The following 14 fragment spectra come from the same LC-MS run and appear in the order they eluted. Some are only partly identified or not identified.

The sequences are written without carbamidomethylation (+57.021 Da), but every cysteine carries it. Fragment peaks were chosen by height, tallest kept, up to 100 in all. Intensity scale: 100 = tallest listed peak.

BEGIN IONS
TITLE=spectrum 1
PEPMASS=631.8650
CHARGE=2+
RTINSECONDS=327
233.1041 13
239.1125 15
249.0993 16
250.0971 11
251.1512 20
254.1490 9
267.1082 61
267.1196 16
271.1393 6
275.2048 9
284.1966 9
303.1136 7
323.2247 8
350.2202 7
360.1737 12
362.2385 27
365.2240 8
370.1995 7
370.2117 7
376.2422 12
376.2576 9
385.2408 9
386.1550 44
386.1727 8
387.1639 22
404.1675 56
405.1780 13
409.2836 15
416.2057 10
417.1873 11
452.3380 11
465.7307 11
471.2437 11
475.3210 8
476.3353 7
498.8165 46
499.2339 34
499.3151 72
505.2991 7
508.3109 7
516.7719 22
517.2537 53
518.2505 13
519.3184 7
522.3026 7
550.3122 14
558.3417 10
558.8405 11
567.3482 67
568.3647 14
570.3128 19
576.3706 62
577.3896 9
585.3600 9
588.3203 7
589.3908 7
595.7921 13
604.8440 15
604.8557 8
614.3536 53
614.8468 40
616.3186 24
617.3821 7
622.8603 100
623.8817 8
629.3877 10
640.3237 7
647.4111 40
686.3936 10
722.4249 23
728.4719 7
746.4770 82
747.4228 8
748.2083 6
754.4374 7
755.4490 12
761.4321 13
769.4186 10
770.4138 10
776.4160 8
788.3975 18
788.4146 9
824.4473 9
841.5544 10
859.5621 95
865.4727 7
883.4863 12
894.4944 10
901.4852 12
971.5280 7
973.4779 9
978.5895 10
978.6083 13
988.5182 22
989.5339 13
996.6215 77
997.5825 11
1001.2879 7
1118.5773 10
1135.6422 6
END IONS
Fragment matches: nothing assigned
Match: unassigned

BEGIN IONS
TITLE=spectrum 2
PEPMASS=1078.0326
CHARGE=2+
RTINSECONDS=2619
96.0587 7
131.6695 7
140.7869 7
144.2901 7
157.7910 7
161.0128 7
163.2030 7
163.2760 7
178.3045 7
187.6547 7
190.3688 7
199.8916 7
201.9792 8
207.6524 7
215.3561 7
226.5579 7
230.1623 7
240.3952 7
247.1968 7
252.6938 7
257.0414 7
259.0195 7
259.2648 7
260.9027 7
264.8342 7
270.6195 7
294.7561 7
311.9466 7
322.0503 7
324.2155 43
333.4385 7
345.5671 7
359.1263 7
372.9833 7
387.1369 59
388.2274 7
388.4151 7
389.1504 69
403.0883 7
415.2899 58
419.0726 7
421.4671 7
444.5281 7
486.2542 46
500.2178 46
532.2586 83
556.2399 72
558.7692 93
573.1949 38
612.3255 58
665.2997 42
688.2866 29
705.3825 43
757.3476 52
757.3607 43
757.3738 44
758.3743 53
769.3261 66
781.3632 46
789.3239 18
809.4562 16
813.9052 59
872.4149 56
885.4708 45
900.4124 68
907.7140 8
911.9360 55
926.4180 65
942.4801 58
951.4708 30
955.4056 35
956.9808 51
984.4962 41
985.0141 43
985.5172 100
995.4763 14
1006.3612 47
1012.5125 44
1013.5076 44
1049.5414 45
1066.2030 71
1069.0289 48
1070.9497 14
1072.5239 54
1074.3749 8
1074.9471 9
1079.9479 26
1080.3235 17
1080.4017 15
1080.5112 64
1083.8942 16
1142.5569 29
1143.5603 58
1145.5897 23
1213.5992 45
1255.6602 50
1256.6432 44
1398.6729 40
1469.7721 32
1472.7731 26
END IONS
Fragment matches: nothing assigned
Match: none found

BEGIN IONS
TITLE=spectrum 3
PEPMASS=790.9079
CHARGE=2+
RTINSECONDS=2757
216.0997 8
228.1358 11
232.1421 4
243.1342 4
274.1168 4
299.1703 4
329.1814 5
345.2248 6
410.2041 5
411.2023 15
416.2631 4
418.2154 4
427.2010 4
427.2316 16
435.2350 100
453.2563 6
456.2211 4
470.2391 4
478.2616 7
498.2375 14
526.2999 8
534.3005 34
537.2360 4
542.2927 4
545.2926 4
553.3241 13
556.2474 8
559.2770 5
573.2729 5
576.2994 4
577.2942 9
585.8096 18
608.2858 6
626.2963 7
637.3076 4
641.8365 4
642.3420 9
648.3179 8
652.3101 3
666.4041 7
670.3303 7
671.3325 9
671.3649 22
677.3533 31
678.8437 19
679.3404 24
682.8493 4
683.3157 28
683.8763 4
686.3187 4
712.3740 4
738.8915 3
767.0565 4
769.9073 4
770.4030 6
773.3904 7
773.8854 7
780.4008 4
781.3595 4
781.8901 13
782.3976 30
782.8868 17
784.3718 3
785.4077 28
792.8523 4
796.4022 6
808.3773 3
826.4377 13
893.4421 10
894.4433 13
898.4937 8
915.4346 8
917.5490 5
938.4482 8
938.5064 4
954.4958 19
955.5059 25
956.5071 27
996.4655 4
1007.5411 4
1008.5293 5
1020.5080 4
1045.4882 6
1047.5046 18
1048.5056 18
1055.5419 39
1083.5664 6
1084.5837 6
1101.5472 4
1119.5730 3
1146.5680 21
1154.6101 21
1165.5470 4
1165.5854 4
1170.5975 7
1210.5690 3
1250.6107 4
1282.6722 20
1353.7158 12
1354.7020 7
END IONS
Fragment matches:
- 435.2350: y3 +PYR
- 534.3005: y4 +V
- 671.3649: y5 +H
- 785.4077: y6 +N
- 898.4937: y7 +I
- 955.5059: y8 +G
- 478.2616: y8 2+
- 1083.5664: y9 +Q
- 542.2927: y9 2+
- 1170.5975: y10 +S
- 585.8096: y10 2+
- 678.8437: y11 2+ +W
- 411.2023: b3 +[-18.0106]-EIW
- 498.2375: b4 +S
- 626.2963: b5 +Q
- 683.3157: b6 +G
- 796.4022: b7 +I
- 1047.5046: b9 +NH
- 1146.5680: b10 +V
- 418.2154: y3-NH3
- 577.2942: y10-NH3 2+
- 670.3303: y11-NH3 2+
- 608.2858: b5-H2O
- 470.2391: a4
- 781.8901: prec-H2O 2+
- 782.3976: prec-NH3 2+
- 216.0997: internal SQ
- 228.1358: internal IN
- 274.1168: internal WS
- 299.1703: internal QGI
- 679.3404: y11 2+ isotope
- 956.5071: y8 isotope
- 1048.5056: b9 isotope
Match: [-18.0106]-EIWSQGINHVPYR (medium, 75%)

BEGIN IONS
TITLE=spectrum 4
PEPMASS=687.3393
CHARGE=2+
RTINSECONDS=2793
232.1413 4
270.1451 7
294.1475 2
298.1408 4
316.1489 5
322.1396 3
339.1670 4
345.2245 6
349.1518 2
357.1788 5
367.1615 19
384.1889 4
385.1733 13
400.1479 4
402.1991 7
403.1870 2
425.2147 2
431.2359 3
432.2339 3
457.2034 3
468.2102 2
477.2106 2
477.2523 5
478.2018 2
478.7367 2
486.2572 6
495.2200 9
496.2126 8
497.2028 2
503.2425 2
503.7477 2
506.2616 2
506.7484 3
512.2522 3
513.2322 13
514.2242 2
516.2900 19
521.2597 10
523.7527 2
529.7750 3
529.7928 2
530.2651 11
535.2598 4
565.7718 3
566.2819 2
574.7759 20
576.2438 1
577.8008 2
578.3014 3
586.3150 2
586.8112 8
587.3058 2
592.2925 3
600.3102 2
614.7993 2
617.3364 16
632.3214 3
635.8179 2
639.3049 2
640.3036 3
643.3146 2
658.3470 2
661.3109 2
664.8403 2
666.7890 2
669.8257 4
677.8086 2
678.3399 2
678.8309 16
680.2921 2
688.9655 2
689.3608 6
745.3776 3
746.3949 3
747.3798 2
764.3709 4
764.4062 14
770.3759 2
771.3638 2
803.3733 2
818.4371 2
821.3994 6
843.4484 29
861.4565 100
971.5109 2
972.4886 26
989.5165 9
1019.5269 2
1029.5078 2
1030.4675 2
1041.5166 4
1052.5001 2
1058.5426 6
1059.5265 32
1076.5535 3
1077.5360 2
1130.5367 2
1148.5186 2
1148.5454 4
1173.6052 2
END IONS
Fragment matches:
- 232.1413: y2 +GR
- 345.2245: y3 +I
- 516.2900: y5 +GN
- 617.3364: y6 +T
- 764.4062: y7 +F
- 861.4565: y8 +P
- 431.2359: y8 2+
- 989.5165: y9 +Q
- 1058.5426: y10 +S[-18.0106]
- 529.7750: y10 2+
- 586.3150: y11 2+ +L
- 316.1489: b3 +SDL
- 385.1733: b4 +S[-18.0106]
- 513.2322: b5 +Q
- 600.3102: y6-NH3
- 746.3949: y7-H2O
- 747.3798: y7-NH3
- 843.4484: y8-H2O
- 971.5109: y9-H2O
- 972.4886: y9-NH3
- 486.2572: y9-H2O 2+
- 1041.5166: y10-NH3
- 521.2597: y10-NH3 2+
- 577.8008: y11-NH3 2+
- 298.1408: b3-H2O
- 367.1615: b4-H2O
- 495.2200: b5-H2O
- 357.1788: a4
- 678.3399: prec-H2O 2+
- 678.8309: prec-NH3 2+
- 578.3014: y11-NH3 2+ isotope
Match: SDLS[-18.0106]QPFTGNIGR (fairly high, 85%)
Modifications: dehydration on S4; Calculated mass: 1372.6735 Da; Share of listed intensity explained: 59%; Cleavages seen: 9 of 12; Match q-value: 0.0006

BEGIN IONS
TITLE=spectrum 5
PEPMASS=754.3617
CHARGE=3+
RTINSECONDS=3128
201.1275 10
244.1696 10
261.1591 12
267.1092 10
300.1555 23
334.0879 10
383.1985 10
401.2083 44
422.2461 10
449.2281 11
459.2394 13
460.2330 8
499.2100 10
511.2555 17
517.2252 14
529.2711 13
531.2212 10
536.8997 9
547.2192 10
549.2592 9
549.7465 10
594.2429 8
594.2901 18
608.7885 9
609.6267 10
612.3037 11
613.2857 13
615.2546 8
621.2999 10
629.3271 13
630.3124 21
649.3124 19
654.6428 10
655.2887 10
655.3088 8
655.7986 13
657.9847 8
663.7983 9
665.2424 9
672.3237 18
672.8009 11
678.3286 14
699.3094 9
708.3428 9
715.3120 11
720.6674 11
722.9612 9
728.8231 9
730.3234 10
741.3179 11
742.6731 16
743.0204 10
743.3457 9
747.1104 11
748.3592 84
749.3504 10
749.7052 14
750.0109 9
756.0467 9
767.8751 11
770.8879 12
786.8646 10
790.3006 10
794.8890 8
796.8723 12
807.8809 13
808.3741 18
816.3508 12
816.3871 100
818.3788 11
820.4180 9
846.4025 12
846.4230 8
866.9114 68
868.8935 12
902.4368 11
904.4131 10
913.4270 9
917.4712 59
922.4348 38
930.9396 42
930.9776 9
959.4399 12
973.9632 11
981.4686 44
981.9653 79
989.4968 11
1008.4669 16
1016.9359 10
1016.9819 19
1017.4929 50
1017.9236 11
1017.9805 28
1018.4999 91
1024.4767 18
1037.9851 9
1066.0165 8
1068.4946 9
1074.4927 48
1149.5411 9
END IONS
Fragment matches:
- 594.2429: y4
- 820.4180: y6 +LL
- 917.4712: y7 +P
- 459.2394: y7 2+
- 1018.4999: y8 +T
- 816.3871: y13 2+
- 866.9114: y14 2+ +T
- 930.9396: y15 2+ +Q
- 981.4686: y16 2+ +T
- 654.6428: y16 3+
- 1016.9819: y17 2+ +A
- 678.3286: y17 3+
- 1074.4927: y18 2+ +D
- 300.1555: b3 +LDA
- 401.2083: b4 +T
- 529.2711: b5 +Q
- 630.3124: b6 +T
- 743.3457: b7 +P[+15.9949]
- 672.8009: b12 2+
- 807.8809: y13-NH3 2+
- 922.4348: y15-NH3 2+
- 1008.4669: y17-NH3 2+
- 383.1985: b4-H2O
- 511.2555: b5-H2O
- 612.3037: b6-H2O
- 613.2857: b6-NH3
- 959.4399: b9-H2O
- 549.2592: b10-NH3 2+
- 663.7983: b12-H2O 2+
- 748.3592: prec-H2O 3+
- 267.1092: internal HE
- 981.9653: y16 2+ isotope
Match: LDATQTP[+15.9949]SFHETPLLCCVR (low, 45%); LDATQTPSFH[+15.9949]ETPLLCCVR (very low, 30%)
Localization is not certain.

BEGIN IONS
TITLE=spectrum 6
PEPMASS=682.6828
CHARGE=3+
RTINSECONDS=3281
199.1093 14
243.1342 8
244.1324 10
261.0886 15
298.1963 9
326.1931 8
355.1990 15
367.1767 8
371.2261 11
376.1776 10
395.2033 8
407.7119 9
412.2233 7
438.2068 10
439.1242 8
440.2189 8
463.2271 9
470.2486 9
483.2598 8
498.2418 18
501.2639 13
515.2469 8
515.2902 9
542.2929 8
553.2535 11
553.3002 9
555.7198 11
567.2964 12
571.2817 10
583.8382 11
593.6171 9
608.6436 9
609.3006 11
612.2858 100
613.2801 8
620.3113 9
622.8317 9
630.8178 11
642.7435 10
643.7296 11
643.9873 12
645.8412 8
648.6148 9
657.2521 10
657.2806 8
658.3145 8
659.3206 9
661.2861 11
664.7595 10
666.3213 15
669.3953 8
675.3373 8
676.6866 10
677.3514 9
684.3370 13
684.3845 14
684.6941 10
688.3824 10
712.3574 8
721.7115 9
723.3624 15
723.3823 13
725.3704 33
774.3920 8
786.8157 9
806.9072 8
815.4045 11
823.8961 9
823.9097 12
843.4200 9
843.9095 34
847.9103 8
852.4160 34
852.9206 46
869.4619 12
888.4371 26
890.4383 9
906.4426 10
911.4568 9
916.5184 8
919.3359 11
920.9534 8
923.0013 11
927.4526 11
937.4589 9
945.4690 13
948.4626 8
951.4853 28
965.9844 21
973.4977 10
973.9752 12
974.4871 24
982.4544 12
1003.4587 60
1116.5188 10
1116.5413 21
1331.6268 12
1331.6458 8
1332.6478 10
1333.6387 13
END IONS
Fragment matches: nothing assigned
Match: not identified

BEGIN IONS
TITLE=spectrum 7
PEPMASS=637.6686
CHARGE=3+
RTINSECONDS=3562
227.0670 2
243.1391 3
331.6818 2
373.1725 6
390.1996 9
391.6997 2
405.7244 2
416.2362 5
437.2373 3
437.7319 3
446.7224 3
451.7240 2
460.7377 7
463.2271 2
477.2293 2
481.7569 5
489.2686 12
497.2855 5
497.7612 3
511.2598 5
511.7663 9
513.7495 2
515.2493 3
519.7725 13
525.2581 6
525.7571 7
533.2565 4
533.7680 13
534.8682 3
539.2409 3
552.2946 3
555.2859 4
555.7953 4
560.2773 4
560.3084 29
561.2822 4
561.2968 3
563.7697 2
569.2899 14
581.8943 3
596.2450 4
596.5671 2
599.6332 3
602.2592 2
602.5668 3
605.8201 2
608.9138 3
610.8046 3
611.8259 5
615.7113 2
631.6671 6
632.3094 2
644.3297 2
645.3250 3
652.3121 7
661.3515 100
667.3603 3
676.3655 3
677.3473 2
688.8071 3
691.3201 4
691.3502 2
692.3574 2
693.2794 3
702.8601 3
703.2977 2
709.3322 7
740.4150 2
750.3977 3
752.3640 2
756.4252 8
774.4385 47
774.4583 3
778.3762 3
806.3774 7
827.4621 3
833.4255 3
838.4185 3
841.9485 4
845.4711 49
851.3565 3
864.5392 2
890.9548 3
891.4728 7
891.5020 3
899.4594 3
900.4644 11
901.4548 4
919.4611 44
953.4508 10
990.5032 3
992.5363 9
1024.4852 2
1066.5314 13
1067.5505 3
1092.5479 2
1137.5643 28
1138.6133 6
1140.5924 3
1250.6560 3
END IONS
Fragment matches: nothing assigned
Match: no reliable match

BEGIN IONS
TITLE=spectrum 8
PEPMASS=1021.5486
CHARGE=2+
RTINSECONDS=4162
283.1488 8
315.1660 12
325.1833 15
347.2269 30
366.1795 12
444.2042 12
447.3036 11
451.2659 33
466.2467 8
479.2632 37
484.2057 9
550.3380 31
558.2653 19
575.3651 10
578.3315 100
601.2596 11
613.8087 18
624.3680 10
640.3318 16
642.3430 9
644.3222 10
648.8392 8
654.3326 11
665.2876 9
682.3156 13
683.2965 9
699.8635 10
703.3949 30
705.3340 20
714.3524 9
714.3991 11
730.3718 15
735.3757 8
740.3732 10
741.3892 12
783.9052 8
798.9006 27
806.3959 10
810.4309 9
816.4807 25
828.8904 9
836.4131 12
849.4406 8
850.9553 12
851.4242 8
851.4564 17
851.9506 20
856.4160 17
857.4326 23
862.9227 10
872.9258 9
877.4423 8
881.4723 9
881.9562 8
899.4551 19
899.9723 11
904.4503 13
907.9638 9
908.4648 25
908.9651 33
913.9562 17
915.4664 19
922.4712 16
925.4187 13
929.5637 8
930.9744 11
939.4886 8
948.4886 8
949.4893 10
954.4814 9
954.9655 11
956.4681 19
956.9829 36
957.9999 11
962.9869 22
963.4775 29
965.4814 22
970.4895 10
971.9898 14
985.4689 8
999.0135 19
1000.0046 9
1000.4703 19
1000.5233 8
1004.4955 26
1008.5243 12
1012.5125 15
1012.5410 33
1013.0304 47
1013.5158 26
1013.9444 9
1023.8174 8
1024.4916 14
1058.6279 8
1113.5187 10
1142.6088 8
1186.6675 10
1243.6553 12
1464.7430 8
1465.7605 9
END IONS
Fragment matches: nothing assigned
Match: no confident match

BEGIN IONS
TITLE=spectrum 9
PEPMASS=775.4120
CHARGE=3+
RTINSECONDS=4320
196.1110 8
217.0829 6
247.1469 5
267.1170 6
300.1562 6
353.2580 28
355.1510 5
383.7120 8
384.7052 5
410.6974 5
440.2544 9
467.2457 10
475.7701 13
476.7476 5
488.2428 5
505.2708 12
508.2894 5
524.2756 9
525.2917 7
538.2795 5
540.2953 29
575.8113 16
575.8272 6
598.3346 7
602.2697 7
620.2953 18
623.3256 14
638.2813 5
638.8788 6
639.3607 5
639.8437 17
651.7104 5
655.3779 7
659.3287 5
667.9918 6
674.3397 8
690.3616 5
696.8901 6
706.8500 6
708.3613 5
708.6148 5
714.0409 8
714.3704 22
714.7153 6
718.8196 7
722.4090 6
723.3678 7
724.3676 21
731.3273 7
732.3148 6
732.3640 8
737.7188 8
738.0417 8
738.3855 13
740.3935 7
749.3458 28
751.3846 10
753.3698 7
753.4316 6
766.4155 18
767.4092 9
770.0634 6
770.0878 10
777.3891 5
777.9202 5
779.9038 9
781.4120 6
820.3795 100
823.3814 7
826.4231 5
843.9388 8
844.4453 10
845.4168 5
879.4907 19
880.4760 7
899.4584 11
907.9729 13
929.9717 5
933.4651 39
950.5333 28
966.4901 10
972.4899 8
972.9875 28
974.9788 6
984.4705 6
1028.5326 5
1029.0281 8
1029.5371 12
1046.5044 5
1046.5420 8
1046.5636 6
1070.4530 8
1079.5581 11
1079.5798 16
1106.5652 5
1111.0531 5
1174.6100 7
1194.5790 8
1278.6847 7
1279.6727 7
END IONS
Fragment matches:
- 505.2708: y4
- 620.2953: y5 +D
- 749.3458: y6 +E
- 820.3795: y7 +A
- 410.6974: y7 2+
- 933.4651: y8 +I
- 1046.5420: y9 +L
- 1174.6100: y10 +Q
- 623.3256: y11 2+ +A
- 723.3678: y13 2+ +AE
- 779.9038: y14 2+ +L
- 843.9388: y15 2+ +Q
- 907.9729: y16 2+ +Q
- 972.4899: y17 2+ +E
- 1029.0281: y18 2+ +L
- 714.0409: y19 3+ +T[-18.0106]
- 737.7188: y20 3+ +A
- 766.4155: b7
- 879.4907: b8 +L
- 950.5333: b9 +A
- 1079.5798: b10 +E
- 1278.6847: b12 +AQ
- 488.2428: y4-NH3
- 731.3273: y6-H2O
- 732.3148: y6-NH3
- 1028.5326: y9-H2O
- 1029.5371: y9-NH3
- 714.3704: y13-H2O 2+
- 899.4584: y16-NH3 2+
- 844.4453: y15 2+ isotope
Match: IAT[-18.0106]LEQQLAEAQLIAEDSDRK (medium, 75%)

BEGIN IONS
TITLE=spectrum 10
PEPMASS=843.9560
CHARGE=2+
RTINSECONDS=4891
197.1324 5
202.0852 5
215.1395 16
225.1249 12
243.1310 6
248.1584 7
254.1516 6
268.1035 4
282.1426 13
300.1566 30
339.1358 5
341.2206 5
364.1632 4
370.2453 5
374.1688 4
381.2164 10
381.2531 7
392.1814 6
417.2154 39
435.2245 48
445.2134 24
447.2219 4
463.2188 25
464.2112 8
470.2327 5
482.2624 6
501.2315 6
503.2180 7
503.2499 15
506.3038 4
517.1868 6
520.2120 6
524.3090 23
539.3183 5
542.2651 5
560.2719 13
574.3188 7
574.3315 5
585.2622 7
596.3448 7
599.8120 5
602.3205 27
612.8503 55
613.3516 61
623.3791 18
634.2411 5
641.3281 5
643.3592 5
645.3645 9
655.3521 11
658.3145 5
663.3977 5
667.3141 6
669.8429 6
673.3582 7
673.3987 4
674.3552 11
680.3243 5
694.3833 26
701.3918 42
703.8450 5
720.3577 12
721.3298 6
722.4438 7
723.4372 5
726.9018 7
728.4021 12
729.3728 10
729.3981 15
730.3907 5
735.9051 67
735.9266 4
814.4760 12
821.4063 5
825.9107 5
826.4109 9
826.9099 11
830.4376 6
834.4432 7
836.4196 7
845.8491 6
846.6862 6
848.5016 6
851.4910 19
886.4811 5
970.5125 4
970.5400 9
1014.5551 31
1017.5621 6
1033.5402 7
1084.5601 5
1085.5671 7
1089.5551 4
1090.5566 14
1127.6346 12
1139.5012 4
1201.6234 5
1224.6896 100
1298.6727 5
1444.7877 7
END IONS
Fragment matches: nothing assigned
Match: unassigned

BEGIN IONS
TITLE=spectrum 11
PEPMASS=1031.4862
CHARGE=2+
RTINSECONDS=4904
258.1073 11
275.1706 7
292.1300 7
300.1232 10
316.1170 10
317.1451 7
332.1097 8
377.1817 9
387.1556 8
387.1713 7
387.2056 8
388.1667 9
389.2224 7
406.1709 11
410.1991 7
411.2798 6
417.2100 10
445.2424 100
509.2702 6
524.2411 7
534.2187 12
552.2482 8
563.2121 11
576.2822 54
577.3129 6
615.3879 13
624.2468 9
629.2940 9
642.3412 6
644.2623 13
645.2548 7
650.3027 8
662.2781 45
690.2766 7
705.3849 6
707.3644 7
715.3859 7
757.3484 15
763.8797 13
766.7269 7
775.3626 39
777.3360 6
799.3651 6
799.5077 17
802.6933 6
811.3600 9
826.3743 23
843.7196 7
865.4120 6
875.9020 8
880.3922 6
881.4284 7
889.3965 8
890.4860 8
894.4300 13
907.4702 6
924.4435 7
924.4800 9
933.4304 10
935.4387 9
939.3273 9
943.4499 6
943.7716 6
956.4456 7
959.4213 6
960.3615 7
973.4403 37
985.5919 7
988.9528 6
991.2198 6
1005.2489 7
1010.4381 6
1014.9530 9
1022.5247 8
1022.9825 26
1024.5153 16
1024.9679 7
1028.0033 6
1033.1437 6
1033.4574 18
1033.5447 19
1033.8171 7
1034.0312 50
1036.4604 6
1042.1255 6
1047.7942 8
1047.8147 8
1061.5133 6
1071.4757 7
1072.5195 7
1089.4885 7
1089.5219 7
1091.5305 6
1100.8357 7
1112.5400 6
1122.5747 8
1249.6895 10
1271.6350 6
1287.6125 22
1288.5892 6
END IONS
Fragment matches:
- 445.2424: y4
- 576.2822: y5 +M
- 826.3743: y7 +SY
- 973.4403: y8 +F
- 1287.6125: y11 +NSI
- 534.2187: b4
- 662.2781: b5 +Q
- 775.3626: b6 +I
- 889.3965: b7 +N
- 1089.5219: b9 +SI
- 387.1713: b3-H2O
- 644.2623: b5-H2O
- 645.2548: b5-NH3
- 757.3484: b6-H2O
- 959.4213: b8-NH3
- 377.1817: a3
- 1022.9825: prec-NH3 2+
Match: EFQD[+14.0157]QINSIFSYMPSNK (medium, 80%); E[+14.0157]FQDQINSIFSYMPSNK (very low, 10%)
Localization is not certain.

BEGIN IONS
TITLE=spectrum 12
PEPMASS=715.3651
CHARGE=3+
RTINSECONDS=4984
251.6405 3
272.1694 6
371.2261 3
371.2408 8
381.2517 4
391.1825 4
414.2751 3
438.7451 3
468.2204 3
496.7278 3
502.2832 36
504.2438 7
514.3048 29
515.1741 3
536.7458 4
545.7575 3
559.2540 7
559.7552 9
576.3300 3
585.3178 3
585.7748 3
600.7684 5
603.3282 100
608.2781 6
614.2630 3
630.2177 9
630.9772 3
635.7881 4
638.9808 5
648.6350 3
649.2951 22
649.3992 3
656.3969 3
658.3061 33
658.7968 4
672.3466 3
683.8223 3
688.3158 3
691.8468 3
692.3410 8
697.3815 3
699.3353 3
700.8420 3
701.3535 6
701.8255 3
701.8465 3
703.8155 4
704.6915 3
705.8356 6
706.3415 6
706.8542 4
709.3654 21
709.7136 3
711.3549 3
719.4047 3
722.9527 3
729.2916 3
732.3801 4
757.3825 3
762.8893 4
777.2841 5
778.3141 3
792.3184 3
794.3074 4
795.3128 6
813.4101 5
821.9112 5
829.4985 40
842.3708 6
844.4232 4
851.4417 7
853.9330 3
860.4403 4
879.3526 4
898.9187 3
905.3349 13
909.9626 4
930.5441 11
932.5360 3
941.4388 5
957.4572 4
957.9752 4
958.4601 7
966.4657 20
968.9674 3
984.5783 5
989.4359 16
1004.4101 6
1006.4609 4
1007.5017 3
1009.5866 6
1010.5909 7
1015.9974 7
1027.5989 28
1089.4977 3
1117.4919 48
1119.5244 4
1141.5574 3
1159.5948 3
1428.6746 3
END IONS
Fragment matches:
- 272.1694: y2 +PR
- 371.2408: y3 +V
- 502.2832: y4 +M
- 251.6405: y4 2+
- 603.3282: y5 +T
- 829.4985: y7 +IL
- 930.5441: y8 +T
- 1027.5989: y9 +P
- 514.3048: y9 2+
- 709.3654: y12 2+ +DFQ
- 851.4417: y14 2+ +FH
- 966.4657: y16 2+ +DD
- 1015.9974: y17 2+ +V
- 842.3708: b7
- 989.4359: b8 +F
- 1117.4919: b9 +Q
- 559.2540: b9 2+
- 658.3061: b11 2+ +PT
- 1428.6746: b12 +I
- 821.9112: b14 2+ +LT
- 585.3178: y5-H2O
- 1009.5866: y9-H2O
- 957.4572: y16-H2O 2+
- 957.9752: y16-NH3 2+
- 1007.5017: y17-NH3 2+
- 649.2951: b11-H2O 2+
- 705.8356: b12-H2O 2+
- 706.3415: b12-NH3 2+
- 813.4101: b14-NH3 2+
- 1089.4977: a9
- 559.7552: b9 2+ isotope
- 1010.5909: y9-H2O isotope
Match: LVDDFHDFQPTILTMVPR (medium, 75%)

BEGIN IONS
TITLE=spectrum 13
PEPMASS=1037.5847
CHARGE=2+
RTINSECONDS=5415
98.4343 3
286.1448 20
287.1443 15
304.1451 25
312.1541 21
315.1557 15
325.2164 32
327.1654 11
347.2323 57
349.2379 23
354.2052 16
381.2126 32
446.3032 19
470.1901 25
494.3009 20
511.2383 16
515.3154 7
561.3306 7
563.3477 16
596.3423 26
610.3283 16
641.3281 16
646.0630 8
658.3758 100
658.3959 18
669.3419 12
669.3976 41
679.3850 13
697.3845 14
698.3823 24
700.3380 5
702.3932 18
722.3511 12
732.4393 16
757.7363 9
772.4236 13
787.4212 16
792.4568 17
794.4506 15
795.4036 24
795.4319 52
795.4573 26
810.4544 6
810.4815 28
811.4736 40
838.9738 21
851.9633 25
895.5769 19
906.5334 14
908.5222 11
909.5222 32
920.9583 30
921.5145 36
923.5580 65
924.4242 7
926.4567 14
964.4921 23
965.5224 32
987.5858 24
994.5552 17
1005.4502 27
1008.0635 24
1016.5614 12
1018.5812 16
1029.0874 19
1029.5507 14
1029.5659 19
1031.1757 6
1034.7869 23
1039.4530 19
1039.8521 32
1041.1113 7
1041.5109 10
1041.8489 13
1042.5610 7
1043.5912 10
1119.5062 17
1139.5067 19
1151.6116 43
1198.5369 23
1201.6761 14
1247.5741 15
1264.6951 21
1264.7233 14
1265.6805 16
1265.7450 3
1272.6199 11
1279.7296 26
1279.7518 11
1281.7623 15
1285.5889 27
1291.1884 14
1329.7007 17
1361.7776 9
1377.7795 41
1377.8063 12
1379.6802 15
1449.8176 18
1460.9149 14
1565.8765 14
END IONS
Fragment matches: nothing assigned
Match: no confident match

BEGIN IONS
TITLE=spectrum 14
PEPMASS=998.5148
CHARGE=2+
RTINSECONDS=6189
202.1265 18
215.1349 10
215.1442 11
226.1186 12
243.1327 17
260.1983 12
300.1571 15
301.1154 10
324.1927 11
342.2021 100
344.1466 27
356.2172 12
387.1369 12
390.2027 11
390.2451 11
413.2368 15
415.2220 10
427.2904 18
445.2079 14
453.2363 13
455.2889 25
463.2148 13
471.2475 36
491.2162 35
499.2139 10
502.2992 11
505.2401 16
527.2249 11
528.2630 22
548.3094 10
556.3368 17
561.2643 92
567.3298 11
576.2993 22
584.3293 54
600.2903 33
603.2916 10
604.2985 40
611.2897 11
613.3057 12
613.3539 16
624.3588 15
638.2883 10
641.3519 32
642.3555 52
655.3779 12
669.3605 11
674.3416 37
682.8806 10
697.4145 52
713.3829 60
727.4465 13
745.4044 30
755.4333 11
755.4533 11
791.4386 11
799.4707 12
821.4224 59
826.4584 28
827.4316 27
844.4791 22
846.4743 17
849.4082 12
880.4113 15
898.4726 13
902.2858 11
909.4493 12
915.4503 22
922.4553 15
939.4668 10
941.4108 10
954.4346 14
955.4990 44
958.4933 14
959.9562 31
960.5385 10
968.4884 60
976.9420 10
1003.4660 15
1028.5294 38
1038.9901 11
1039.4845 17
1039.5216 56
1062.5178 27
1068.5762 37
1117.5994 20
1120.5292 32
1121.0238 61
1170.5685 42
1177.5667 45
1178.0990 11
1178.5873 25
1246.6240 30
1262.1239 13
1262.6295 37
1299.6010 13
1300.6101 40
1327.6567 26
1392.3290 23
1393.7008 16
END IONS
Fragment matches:
- 561.2643: y6
- 674.3416: y7 +I
- 821.4224: y8 +F
- 968.4884: y9 +F
- 1039.5216: y10 +A
- 1170.5685: y11 +M
- 1299.6010: y12 +E
- 342.2021: b3 +LLD
- 455.2889: b4 +I
- 584.3293: b5 +E
- 697.4145: b6 +L
- 826.4584: b7 +E
- 1028.5294: b9 +MA
- 324.1927: b3-H2O
- 427.2904: a4
- 556.3368: a5
- 301.1154: internal QGN[+0.9840]
- 356.2172: internal IEL
- 471.2475: internal LDIE
Match: LLDIELEMAFFIGGQGN[+0.9840]K (medium, 70%); LLDIELEMAFFIGGQ[+0.9840]GNK (very low, 25%)
Localization is not certain.

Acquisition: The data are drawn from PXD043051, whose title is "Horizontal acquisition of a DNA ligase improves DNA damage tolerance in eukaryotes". The biological source of the sample is Adineta vaga. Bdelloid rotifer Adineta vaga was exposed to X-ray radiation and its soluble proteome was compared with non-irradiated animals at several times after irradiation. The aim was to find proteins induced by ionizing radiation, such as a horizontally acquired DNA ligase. Experimental condition: material: whole animal soluble protein extract. The protease used was trypsin. The peptides were measured on timsTOF Pro.